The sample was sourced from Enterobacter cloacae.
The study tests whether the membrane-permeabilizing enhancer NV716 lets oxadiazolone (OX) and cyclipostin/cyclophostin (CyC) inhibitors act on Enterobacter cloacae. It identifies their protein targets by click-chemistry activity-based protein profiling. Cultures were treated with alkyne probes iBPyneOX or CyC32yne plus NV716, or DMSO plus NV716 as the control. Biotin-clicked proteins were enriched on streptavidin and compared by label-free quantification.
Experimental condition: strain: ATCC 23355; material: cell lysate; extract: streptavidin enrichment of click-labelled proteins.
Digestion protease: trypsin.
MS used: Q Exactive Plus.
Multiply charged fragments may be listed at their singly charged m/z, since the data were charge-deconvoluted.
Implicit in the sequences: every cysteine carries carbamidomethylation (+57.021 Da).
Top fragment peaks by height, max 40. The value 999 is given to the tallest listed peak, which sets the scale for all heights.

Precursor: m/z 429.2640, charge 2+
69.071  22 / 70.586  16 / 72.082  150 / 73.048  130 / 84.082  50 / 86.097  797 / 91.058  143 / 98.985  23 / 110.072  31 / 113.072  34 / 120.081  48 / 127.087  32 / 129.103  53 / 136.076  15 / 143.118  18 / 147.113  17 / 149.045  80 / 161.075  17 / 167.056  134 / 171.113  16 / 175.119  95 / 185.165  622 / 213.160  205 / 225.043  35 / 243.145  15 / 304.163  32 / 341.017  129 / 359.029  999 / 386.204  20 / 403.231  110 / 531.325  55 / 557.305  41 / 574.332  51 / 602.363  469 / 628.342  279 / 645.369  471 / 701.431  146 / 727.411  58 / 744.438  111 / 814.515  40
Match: IVAK(+43.01)VER
Confidence: 0.90
Modified residues: carbamylation on K4
Monoisotopic mass: 856.5131 Da
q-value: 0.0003
Observed mass: 856.513 Da
Peaks accounted for: 86.097 [immonium L/I], 185.165 [a_2], 645.369 [y_5], 628.342 [y_5-NH3], 213.160 [b_2], 72.082 [immonium V], 744.438 [y_6], 403.231 [y_3], 175.119 [y_1], 727.411 [y_6-NH3], 574.332 [y_4], 557.305 [y_4-NH3], 304.163 [y_2], 386.204 [y_3-NH3], 143.118 [internal VA-CO], 171.113 [internal VA], 243.145 [internal AK(+43.01)]